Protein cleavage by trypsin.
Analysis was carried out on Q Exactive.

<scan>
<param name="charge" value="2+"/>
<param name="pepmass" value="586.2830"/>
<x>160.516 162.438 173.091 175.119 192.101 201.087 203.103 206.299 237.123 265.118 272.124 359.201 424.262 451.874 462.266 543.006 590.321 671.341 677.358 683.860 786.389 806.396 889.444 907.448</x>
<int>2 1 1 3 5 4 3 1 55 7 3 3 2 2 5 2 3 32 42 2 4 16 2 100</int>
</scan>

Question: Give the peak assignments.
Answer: y1 = 175.119 | y4 = 462.266 | y5 = 590.321 | y6 = 677.358 | y7 = 806.396 | y8 = 907.448 | b2 = 265.118 | y8-H2O = 889.444 | a2 = 237.123

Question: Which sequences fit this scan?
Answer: TYTESQSSLR
Estimated probability: 99%

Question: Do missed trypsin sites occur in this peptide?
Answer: The peptide contains none.

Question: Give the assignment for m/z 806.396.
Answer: The ion observed at m/z 806.396 is y7. It represents the last 7 residues (ESQSSLR), charge 1+.

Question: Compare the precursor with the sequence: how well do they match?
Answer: Compared with the calculated m/z (586.2831), the error amounts to -0.2 ppm.